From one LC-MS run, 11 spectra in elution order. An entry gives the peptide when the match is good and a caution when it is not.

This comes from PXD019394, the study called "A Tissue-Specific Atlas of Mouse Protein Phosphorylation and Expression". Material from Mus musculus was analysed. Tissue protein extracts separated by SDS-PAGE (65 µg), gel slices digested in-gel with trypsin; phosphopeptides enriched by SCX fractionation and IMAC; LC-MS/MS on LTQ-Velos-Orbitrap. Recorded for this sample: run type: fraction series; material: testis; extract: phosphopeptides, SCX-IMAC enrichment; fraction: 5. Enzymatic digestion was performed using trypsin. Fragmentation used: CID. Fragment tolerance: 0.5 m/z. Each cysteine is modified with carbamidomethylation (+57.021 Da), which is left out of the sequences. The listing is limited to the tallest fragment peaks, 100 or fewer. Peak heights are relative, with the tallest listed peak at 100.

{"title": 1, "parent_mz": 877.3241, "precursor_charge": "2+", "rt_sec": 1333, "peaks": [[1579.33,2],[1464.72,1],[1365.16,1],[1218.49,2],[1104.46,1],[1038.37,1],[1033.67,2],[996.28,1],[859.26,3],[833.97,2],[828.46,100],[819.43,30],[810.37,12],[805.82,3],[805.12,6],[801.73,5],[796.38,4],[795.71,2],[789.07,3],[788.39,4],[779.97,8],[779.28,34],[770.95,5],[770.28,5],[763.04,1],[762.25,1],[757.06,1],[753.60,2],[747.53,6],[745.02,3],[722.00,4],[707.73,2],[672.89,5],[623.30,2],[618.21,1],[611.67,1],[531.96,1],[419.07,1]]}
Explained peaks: y6 (747.53), y9 +SAK (1033.67), y12 +GGA (1218.49), y14++ +GS(+79.97) (722.00), y14-H3PO4++ (672.89), y15-H2O++ (796.38), b8-H3PO4 (623.30), b12-H3PO4 (1038.37), p-H3PO4++ (828.46)
Assignment: SGS(+79.97)GS(+79.97)GGASAKEAQEDR - likely; S(+79.97)GSGS(+79.97)GGASAKEAQEDR - unlikely
Too few site-determining ions to place the modification firmly.
Protein: Serine/threonine-protein kinase WNK1 (Wnk1, P83741) | Organism: Mus musculus

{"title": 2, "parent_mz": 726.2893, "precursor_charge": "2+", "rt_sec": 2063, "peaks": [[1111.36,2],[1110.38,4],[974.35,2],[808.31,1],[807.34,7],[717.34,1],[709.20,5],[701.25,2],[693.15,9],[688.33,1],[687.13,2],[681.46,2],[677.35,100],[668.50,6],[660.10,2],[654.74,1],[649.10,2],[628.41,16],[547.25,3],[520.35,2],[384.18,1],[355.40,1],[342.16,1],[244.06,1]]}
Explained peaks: y2 +S(+79.97)R (342.16), y6 (807.34), b9 (1110.38), y2-H3PO4 (244.06), y5-NH3 (693.15), y6-H3PO4 (709.20), b5-H3PO4 (547.25), b5-NH3 (628.41), p-H3PO4++ (677.35), y6 13C (808.31), b9 13C (1111.36)
Assignment: SNLYS(+79.97)PPRDS(+79.97)R - probable
Monoisotopic mass: 1450.5643 Da | Protein: EF-hand calcium-binding domain-containing protein 6 (Efcab6, Q6P1E8) | Organism: Mus musculus | Residues the ladder does not order: S1-S5, P6-D9, S10-R11

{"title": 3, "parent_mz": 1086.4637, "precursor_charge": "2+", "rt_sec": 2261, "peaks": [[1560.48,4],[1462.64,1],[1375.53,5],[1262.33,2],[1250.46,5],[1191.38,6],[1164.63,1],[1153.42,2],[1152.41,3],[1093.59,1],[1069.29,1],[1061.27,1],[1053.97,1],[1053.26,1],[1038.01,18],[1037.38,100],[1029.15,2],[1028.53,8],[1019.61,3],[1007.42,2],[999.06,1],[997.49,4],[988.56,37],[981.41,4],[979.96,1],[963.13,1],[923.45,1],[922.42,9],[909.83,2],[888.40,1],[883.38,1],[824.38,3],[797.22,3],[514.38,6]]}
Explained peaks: y5 (514.38), y9 (922.42), y12 +GPD (1191.38), y14 +LA (1375.53), y19++ (1007.42), b7 (797.22), b9 +LA (981.41), b12 +GPD (1250.46), y9-H3PO4 (824.38), y10-H2O (1019.61), y12-H3PO4 (1093.59), y13-H3PO4 (1164.63), b9-H3PO4 (883.38), b12-H3PO4 (1152.41), b16-H3PO4 (1560.48), y9 13C (923.45), b12-H3PO4 13C (1153.42)
Assignment: SAAS(+79.97)REDLAGPDIGAS(+79.97)PQGGR - probable; S(+79.97)AASREDLAGPDIGAS(+79.97)PQGGR - unlikely
Too few site-determining ions to place the modification firmly.
Monoisotopic mass: 2170.9046 Da | Protein: Ras-specific guanine nucleotide-releasing factor RalGPS2 (Ralgps2, Q9ERD6) | Organism: Mus musculus | Residues the ladder does not order: S1-A2, A3-D7, L8-A9, G10-D12, I13-S16, P17-R21

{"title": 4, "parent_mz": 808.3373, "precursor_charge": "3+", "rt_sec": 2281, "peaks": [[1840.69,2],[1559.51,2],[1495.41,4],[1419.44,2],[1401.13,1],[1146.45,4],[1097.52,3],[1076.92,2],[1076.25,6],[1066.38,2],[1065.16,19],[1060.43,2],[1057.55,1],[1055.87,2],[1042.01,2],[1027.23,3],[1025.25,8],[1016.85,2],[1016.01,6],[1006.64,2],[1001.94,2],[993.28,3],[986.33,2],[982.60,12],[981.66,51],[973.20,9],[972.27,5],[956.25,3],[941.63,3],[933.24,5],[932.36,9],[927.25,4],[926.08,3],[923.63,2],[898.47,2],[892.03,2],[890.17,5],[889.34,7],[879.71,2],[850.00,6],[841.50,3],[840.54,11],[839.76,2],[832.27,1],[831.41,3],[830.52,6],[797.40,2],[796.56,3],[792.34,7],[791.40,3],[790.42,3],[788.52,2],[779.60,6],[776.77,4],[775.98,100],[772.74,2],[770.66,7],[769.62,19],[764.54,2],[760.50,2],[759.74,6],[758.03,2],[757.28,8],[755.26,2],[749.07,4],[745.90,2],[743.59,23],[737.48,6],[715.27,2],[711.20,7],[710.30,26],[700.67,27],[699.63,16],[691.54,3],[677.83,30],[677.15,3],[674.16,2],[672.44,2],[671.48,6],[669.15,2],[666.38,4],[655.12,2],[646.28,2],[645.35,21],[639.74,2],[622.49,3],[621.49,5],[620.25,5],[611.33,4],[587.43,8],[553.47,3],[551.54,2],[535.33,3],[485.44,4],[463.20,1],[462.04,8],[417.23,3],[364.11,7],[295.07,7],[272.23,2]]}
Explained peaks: y2 +PR (272.23), y7 (830.52), y10++ +SQQ (587.43), y12++ +PA (671.48), y13++ +G (699.63), y14++ +D (757.28), y16++ +PS(+79.97) (889.34), y18++ +PS (981.66), y19++ +S(+79.97) (1065.16), y19+++ (710.30), y20++ +Y (1146.45), b2 +MY (295.07), b3 +S(+79.97) (462.04), b8 (1025.25), y16-H3PO4++ (840.54), y18-H3PO4++ (932.36), y19-H3PO4++ (1016.01), y19-H3PO4+++ (677.83), y20-H3PO4++ (1097.52), b3-H3PO4 (364.11), b6-H3PO4 (645.35), b8-H3PO4 (927.25), b14-H3PO4 (1495.41), p-H3PO4+++ (775.98), b3 13C (463.20), y7 13C (831.41)
Assignment: MYS(+79.97)PSPS(+79.97)DGPASQQPLPNHPR - probable; MYS(+79.97)PS(+79.97)PSDGPASQQPLPNHPR - unlikely; MYSPS(+79.97)PS(+79.97)DGPASQQPLPNHPR - unlikely
Too few site-determining ions to place the modification firmly.
Monoisotopic mass: 2421.9814 Da | Protein: Protein transport protein Sec16A (Sec16a, E9QAT4) | Organism: Mus musculus | Residues the ladder does not order: P4-S5, P6-S7, P10-A11, S12-Q14, P15-H19, P20-R21

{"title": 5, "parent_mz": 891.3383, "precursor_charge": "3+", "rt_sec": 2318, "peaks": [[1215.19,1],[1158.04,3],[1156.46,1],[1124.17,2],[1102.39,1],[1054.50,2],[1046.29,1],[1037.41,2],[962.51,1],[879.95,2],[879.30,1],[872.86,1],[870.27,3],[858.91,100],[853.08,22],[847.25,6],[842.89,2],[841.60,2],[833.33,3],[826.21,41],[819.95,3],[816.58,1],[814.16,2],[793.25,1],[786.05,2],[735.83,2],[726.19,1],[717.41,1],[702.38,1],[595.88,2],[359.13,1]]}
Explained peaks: b21+++ (842.89), b20-H3PO4++ (1158.04), a8 (853.08), p-H3PO4+++ (858.91)
Assignment: (-17.03)-QNGS(+79.97)NDSDRYS(+79.97)DNDEDSKIELK - unlikely; (-17.03)-QNGSNDS(+79.97)DRYS(+79.97)DNDEDSKIELK - unlikely; (-17.03)-QNGS(+79.97)NDSDRYSDNDEDS(+79.97)KIELK - unlikely; (-17.03)-QNGSNDSDRY(+79.97)S(+79.97)DNDEDSKIELK - unlikely
Too few site-determining ions to place the modification firmly.

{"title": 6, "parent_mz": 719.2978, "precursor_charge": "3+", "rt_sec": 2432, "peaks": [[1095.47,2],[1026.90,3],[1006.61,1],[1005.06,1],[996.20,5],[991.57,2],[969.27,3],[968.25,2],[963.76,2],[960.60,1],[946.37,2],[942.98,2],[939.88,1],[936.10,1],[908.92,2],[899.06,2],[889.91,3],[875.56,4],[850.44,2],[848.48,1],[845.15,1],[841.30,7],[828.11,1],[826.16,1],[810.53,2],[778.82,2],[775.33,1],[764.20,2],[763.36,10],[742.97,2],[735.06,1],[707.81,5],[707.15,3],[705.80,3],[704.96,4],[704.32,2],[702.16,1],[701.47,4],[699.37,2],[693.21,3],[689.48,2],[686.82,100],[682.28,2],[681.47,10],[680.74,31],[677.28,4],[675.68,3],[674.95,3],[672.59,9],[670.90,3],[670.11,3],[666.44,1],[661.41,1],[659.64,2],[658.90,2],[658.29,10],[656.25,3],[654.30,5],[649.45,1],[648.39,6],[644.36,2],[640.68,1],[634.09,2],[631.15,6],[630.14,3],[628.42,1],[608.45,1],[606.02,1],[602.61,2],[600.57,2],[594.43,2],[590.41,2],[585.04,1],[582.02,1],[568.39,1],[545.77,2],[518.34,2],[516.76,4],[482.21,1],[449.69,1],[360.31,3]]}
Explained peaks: y12++ (658.29), y14++ +PI (763.36), b6 (631.15), b8 +PI (841.30), b10 +GA (969.27), y9-H3PO4++ (516.76), p-H3PO4+++ (686.82)
Assignment: HGS(+79.97)PTAPIGAGS(+79.97)PEFTEQGR - likely; HGSPT(+79.97)APIGAGS(+79.97)PEFTEQGR - unlikely
Too few site-determining ions to place the modification firmly.
Protein: Pleckstrin homology domain-containing family A member 7 (Plekha7, Q3UIL6) | Organism: Mus musculus

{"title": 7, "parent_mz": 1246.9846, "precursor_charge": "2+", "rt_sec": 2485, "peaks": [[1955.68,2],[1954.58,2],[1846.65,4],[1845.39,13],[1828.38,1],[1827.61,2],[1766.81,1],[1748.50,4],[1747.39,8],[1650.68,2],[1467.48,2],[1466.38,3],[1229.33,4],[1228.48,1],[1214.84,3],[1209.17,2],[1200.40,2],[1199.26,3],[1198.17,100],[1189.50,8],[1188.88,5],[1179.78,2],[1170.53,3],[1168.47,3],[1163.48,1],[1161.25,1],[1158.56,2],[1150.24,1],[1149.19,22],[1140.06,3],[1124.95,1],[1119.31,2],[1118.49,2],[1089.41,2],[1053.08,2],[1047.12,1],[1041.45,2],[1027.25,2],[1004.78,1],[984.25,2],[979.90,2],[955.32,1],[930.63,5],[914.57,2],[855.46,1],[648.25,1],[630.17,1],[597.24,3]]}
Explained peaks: y5 (597.24), y9 (1041.45), y10 +E (1170.53), y12 +S(+79.97)E (1466.38), y15 +PS(+79.97)D (1845.39), y14-H3PO4 (1650.68), y15-H3PO4 (1747.39), b18-H3PO4 (1954.58), p-H3PO4++ (1198.17), y12 13C (1467.48), b18-H3PO4 13C (1955.68)
Assignment: ASSAAFLPS(+79.97)DS(+79.97)EEGEEERPSHT - confident
Monoisotopic mass: 2491.9418 Da | Protein: Meiosis 1 arrest protein (M1ap, Q9Z0E1) | Organism: Mus musculus | Residues the ladder does not order: A1-L7, P8-D10, S11-E12, G14-E17, R18-T22

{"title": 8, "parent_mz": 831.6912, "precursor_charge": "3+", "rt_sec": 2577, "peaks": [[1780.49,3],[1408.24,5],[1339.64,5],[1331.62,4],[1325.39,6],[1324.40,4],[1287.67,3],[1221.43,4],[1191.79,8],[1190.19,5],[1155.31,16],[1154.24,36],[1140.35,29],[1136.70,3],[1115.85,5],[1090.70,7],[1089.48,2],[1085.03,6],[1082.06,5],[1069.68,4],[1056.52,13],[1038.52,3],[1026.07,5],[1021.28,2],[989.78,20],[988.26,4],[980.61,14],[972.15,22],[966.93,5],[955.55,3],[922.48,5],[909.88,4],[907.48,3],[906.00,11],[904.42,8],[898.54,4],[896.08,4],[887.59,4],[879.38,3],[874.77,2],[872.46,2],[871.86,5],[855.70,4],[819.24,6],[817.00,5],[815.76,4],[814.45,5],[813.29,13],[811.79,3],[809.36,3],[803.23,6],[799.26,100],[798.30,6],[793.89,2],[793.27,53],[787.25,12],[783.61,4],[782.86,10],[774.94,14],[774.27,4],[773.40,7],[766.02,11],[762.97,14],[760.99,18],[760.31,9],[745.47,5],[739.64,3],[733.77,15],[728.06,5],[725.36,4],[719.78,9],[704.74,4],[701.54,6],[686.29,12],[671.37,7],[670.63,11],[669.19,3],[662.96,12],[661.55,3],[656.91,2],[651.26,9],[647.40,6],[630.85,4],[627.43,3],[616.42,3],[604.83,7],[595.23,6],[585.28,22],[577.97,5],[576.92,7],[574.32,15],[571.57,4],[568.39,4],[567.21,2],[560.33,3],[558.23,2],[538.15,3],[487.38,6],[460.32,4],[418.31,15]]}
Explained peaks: y4 (418.31), y8 (872.46), y10 +S(+79.97)D (1154.24), y12 +GI (1324.40), y12++ (662.96), y13++ +L (719.78), y19++ (1026.07), y21++ +VE (1140.35), y21+++ (760.31), b8 (898.54), b10 +SA (1056.52), y5-H3PO4 (487.38), y5-H2O (567.21), b18-H3PO4++ (906.00), b19-H3PO4++ (989.78), y5 or b11++ (585.28), b13++ or y13-H3PO4++ (670.63), y6 or b6 (686.29), y17++ or b17++ (904.42), p-H3PO4+++ (799.26), y10 13C (1155.31)
Assignment: ITVEKDPDSALGIS(+79.97)DGETS(+79.97)PSSK - likely; ITVEKDPDS(+79.97)ALGISDGETS(+79.97)PSSK - unlikely; ITVEKDPDSALGIS(+79.97)DGETSPS(+79.97)SK - unlikely; ITVEKDPDSALGIS(+79.97)DGETSPSS(+79.97)K - unlikely
Too few site-determining ions to place the modification firmly.
Protein: Cordon-bleu protein-like 1 (Cobll1, Q3UMF0) | Organism: Mus musculus

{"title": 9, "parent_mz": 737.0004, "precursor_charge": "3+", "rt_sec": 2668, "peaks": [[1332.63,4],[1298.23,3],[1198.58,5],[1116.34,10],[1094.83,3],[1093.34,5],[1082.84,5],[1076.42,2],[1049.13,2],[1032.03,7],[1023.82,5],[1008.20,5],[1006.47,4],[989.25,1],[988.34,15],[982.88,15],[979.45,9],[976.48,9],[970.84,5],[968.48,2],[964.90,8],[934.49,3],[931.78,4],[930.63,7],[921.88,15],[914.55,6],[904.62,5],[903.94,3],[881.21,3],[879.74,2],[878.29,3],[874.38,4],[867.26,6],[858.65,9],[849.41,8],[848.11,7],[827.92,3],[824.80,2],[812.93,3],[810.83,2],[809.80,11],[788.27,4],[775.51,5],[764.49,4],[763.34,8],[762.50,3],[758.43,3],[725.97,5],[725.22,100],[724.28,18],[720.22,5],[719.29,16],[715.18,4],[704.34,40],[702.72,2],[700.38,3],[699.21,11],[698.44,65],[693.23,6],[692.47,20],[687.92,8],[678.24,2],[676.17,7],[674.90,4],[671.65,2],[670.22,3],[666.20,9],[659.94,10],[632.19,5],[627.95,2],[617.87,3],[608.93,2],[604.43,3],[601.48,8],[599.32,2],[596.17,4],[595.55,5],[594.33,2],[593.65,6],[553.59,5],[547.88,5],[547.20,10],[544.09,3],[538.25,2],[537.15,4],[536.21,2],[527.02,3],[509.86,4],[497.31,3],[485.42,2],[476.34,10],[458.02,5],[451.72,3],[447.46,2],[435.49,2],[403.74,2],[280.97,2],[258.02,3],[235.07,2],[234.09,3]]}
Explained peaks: y2 +SK (234.09), y4 +EI (476.34), y7 +SSI (763.34), y8 +D (878.29), y9 +Q (1006.47), y10 +S (1093.34), y10++ (547.20), y11++ +N (604.43), y14++ +S(+79.97)S(+79.97)L (827.92), y17++ +PSL (976.48), b2 +RT (258.02), b9 (1116.34), b11++ +SQ (666.20), b12++ +D (724.28), b15++ +SSI (867.26), b17++ +EI (988.34), b18++ +S (1032.03), b9-H3PO4++ (509.86), b12-H3PO4++ (674.90), b17-H2O++ (979.45), b18-H3PO4++ (982.88), b15-H2O++ or b15-NH3++ (858.65), p-H3PO4+++ (704.34), y7 13C (764.49)
Assignment: RTPSLS(+79.97)S(+79.97)LNSQDSSIEISK - possible; RTPS(+79.97)LSS(+79.97)LNSQDSSIEISK - unlikely; RTPS(+79.97)LS(+79.97)SLNSQDSSIEISK - unlikely; RT(+79.97)PSLSS(+79.97)LNSQDSSIEISK - unlikely
Too few site-determining ions to place the modification firmly.

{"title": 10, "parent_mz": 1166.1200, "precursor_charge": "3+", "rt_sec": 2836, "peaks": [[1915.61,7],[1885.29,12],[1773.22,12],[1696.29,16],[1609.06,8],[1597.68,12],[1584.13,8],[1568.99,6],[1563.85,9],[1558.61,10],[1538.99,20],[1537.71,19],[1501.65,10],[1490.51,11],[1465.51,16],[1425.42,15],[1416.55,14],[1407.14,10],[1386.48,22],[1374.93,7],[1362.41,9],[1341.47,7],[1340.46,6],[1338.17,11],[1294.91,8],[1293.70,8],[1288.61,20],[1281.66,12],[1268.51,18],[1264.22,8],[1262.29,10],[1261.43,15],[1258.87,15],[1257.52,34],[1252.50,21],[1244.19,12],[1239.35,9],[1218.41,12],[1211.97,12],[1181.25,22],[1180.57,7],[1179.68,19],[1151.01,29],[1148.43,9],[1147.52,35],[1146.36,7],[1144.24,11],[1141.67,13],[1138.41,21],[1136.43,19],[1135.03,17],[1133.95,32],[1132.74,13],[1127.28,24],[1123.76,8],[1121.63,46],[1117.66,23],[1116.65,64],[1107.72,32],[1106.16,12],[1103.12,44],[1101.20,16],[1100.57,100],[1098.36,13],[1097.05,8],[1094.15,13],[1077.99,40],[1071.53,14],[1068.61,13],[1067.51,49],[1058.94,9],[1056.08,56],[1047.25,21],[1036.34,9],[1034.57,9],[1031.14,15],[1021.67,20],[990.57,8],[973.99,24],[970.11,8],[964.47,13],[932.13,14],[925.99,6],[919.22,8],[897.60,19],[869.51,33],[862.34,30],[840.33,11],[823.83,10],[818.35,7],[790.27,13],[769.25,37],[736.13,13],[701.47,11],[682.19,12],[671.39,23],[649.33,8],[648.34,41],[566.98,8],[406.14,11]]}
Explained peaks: y4 (406.14), y7 +GGQ (648.34), y9 +AA (790.27), y11 +SS (964.47), y14 +TSE (1281.66), y17++ +CS(+79.97)D (862.34), y21++ (1056.08), y30++ (1558.61), b5 (566.98), b7 +SD (769.25), b10 +FDL (1144.24), b11 +L (1257.52), b12 +E (1386.48), b26++ (1425.42), y22-H3PO4++ (1071.53), b7-H3PO4 (671.39), b8-H3PO4 (818.35), b12-H3PO4 (1288.61), b14-H2O (1597.68), b17-H2O (1915.61), b23-H3PO4++ (1261.43), b25-H3PO4++ (1340.46), b31-H3PO4++ (1568.99), b31-H2O++ (1609.06), y28++ or y16-H3PO4 (1465.51), p-H3PO4+++ (1133.95), y7 13C (649.33)
Assignment: RGS(+79.97)DASDFDLLETQSACS(+79.97)DTSESSAAGGQGSSR - unlikely; RGSDAS(+79.97)DFDLLETQSACS(+79.97)DTSESSAAGGQGSSR - unlikely; RGS(+79.97)DASDFDLLETQS(+79.97)ACSDTSESSAAGGQGSSR - unlikely; RGS(+79.97)DASDFDLLETQSACSDT(+79.97)SESSAAGGQGSSR - unlikely
Too few site-determining ions to place the modification firmly.

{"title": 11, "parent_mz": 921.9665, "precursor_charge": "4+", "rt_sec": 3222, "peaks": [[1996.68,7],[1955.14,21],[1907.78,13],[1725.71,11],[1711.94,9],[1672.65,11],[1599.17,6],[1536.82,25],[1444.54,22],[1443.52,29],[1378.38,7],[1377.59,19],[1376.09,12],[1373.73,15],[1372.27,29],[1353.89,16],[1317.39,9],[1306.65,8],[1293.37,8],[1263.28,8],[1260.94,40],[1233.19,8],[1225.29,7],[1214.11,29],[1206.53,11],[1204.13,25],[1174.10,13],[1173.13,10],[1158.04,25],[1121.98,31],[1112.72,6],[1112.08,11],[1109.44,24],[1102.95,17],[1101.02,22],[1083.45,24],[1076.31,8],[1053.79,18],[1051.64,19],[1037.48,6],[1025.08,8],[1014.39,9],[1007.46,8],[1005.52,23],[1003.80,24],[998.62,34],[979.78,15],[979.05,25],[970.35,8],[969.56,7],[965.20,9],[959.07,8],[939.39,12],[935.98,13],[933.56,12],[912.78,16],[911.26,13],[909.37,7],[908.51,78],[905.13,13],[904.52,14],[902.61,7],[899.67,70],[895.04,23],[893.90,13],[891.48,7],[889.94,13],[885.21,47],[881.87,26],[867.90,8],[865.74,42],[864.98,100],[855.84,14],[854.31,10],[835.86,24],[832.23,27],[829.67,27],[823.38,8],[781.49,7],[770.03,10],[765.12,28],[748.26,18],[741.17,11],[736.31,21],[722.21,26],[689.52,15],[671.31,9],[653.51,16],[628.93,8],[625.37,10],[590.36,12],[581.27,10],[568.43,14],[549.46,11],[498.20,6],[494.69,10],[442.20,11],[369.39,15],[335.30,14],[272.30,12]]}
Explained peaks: y2 +CR (335.30), y4 +TI (549.46), y16++ (829.67), y17++ +A (864.98), y18++ +S (908.51), y19++ +T (959.07), y22++ +PEV (1121.98), y24++ +VA (1206.53), y27++ +LEV (1377.59), b3 +LAS (272.30), b4 +P (369.39), b19++ (885.21), b21++ +TS (979.05), b22++ +A (1014.39), b27++ (1233.19), b22-H2O++ (1005.52)
Assignment: LASPSGSTSSGLEVVAPEVTSAPVSGPGILDDSATICR - probable
Monoisotopic mass: 3683.8200 Da | Protein: Transcription intermediary factor 1-beta (Trim28, Q62318) | Organism: Mus musculus | Residues the ladder does not order: L1-S3, S5-G11, L12-V14, V15-A16, P17-V19, P23-P27, G28-A34, T35-I36, C37-R38